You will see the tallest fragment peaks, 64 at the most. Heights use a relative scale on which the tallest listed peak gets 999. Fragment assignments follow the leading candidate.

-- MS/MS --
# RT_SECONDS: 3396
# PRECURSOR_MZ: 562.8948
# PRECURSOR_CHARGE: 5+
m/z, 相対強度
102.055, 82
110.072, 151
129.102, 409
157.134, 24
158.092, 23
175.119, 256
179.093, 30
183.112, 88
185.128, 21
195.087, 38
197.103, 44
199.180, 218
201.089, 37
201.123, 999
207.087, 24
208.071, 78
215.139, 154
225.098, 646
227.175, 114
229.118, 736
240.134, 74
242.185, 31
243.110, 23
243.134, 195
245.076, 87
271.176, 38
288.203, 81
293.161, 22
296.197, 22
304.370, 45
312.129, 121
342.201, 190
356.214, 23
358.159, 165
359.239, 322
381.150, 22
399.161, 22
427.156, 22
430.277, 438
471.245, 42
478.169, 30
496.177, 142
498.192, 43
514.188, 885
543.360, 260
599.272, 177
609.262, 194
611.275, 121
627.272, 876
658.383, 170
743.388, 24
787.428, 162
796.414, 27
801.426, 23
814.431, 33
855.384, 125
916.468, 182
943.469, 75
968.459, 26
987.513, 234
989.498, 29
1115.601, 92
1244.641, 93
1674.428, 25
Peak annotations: 102.06 (imm(E)), 110.07 (imm(H)), 157.13 (int. LA-CO), 158.09 (y1-NH3), 175.12 (y1), 185.13 (int. LA), 197.10 (a2), 199.18 (int. IL-CO), 201.12 (int. DI-CO), 207.09 (b2-H2O), 215.14 (int. LE-CO), 225.10 (b2), 227.18 (int. IL), 229.12 (int. DI), 242.19 (int. LK), 243.13 (int. LE), 245.08 (int. ED), 271.18 (y2-NH3), 288.20 (y2), 312.13 (b3), 342.20 (int. DIL), 356.21 (int. LLE), 358.16 (int. LED), 359.24 (y3), 381.15 (b4-H2O), 399.16 (b4), 427.16 (int. HSSD), 430.28 (y4), 471.25 (int. DLLE), 496.18 (b5-H2O), 514.19 (b5), 543.36 (y5), 609.26 (b6-H2O), 627.27 (b6), 658.38 (y6), 787.43 (y7), 855.38 (b8), 916.47 (y8), 968.46 (b9), 987.51 (y9), 1115.60 (y10), 1244.64 (y11)
Hits:
  SHSSDILDLLEDLKEKAEEDLAALR (0.99)
Theoretical neutral mass: 2809.4345 Da; Mass error: +1.1 ppm; Explained intensity: 86%; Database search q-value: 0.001

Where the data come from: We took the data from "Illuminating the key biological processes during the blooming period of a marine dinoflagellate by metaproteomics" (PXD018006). The origin of the sample is Prorocentrum donghaiense. Experimental condition: material: cells (field phytoplankton); setting: coastal sea, dinoflagellate bloom area; extract: tryptic peptides, high-pH reversed-phase fraction. The sample was digested using trypsin. Spectra were recorded on Q Exactive HF using HCD fragmentation.